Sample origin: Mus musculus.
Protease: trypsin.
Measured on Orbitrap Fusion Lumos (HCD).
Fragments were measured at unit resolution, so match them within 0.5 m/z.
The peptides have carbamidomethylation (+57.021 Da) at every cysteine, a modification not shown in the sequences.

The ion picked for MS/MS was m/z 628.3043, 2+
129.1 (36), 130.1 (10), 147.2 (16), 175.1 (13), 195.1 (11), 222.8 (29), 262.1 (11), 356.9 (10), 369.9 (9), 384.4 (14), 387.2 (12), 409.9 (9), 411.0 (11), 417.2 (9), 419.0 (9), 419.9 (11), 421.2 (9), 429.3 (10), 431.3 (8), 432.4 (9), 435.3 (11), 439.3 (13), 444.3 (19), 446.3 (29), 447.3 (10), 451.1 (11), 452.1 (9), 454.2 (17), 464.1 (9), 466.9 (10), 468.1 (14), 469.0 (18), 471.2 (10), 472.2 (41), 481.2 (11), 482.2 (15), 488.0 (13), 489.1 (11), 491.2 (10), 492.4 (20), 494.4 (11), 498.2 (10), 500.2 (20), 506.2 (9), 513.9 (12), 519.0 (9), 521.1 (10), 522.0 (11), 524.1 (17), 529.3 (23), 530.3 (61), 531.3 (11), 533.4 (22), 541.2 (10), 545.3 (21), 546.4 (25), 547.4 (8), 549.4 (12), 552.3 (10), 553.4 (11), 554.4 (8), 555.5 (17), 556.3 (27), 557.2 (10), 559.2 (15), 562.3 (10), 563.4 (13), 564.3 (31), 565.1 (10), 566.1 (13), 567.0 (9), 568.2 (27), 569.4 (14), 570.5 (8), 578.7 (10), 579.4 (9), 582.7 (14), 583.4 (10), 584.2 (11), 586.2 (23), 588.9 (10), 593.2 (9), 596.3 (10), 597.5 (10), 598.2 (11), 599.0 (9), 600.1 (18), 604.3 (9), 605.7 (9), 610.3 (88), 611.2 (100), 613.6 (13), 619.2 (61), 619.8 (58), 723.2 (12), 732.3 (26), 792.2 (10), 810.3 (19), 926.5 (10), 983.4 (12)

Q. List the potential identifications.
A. GSKGGHGAASPSDK (very high, 99%)

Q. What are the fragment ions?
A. 619.2 -> prec-H2O 2+, 129.1 -> y1-H2O, 564.3 -> b7-NH3, 446.3 -> y4, 732.3 -> y8, 533.4 -> y5, 810.3 -> b10, 524.1 -> b6, 147.2 -> y1, 387.2 -> b5, 983.4 -> y11, 262.1 -> y2, 926.5 -> y10, 447.3 -> y4 isotope, 506.2 -> b6-H2O, 604.3 -> y6

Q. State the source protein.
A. Cytoskeleton-associated protein 4 (Ckap4, Q8BMK4), residues 8 to 21.